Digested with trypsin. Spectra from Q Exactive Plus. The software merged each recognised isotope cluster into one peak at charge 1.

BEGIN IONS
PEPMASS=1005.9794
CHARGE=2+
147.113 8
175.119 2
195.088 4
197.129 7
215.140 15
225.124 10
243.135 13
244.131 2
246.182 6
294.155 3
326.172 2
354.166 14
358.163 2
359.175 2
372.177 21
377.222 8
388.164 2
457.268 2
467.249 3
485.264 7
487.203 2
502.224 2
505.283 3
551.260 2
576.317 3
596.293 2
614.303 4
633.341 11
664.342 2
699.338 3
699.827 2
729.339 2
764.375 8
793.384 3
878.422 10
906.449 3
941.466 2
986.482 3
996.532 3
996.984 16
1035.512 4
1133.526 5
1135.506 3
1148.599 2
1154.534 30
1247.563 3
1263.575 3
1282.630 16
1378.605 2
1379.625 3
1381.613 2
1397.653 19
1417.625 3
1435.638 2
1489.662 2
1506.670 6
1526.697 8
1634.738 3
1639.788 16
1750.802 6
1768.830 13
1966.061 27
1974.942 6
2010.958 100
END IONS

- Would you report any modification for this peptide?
  No modifications to list.

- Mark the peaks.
  147.113: y1, 246.182: y2, 377.222: y3, 505.283: y4, 576.317: y5, 633.341: y6, 764.375: y7, 878.422: y8, 1154.534: y10, 1282.630: y11, 1397.653: y12, 699.338: y12^2, 1526.697: y13, 1639.788: y14, 1768.830: y15, 941.466: y16^2, 243.135: b2, 372.177: b3, 485.264: b4, 614.303: b5, 729.339: b6, 1133.526: b9, 1247.563: b10, 1378.605: b11, 1435.638: b12, 1506.670: b13, 1634.738: b14, 1379.625: y12-H2O, 1750.802: y15-H2O, 225.124: b2-H2O, 354.166: b3-H2O, 467.249: b4-H2O, 596.293: b5-H2O, 986.482: b8-H2O, 1417.625: b12-H2O, 1489.662: b13-NH3, 215.140: a2, 457.268: a4, 996.984: prec-H2O^2, 2010.958: prec, 244.131: internal DK, 358.163: internal LED, 359.175: internal QMV, 388.164: internal MGAQ, 487.203: internal ELED

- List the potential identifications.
  EIELEDKFENMGAQMVK (99%)

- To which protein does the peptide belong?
  Chaperonin GroEL (groL, A0A3R9B5F7), residues 59 to 75 (not unique: other genes encoding it, 2).

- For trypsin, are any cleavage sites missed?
  Yes; the enzyme missed 1, after K7.

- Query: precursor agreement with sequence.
  Taking 1005.9792 as the calculated m/z, the error equals +0.2 ppm.